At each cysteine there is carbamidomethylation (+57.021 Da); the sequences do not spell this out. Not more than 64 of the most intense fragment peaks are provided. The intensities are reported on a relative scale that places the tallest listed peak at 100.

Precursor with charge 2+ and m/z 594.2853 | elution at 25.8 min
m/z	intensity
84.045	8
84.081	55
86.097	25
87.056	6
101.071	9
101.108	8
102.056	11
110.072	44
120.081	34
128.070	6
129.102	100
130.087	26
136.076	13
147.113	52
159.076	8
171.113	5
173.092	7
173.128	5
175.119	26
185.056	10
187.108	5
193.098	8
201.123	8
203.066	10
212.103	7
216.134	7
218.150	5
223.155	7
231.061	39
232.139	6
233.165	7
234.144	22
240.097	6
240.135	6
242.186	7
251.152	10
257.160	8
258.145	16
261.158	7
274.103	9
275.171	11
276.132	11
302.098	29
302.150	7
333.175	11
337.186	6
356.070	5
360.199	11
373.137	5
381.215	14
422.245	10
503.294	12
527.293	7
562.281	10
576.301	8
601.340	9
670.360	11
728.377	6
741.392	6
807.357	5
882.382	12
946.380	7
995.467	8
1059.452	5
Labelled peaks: y1 +K = 147.113, y2 +S = 234.144, y3 +F = 381.215, y8 = 946.380, y9 +L = 1059.452, b2 +KL = 242.186, b7 = 807.357, y1-H2O = 129.102, y1-NH3 = 130.087, y2-H2O = 216.134, y8-CH4SO = 882.382, y9-CH4SO = 995.467, a1 = 101.108, parent-CH4SO++ = 562.281, K-NH3 immonium = 84.081, L/I immonium = 86.097, F immonium = 120.081
Top candidate: KLTM[Oxidation]DSDFSK (99%)
Molecular formula: C50H82N12O19S; Monoisotopic mass: 1186.5540 Da; Mass error: +1.7 ppm; Bond coverage: 5 of 9; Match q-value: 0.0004

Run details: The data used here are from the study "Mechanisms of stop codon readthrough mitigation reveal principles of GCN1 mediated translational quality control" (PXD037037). The study's record names Caenorhabditis elegans and Homo sapiens. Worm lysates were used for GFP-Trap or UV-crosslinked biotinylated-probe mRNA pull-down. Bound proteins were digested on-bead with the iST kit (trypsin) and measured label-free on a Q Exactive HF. The digestion used trypsin. Mass spectrometer: Q Exactive HF. Fragmentation method: HCD.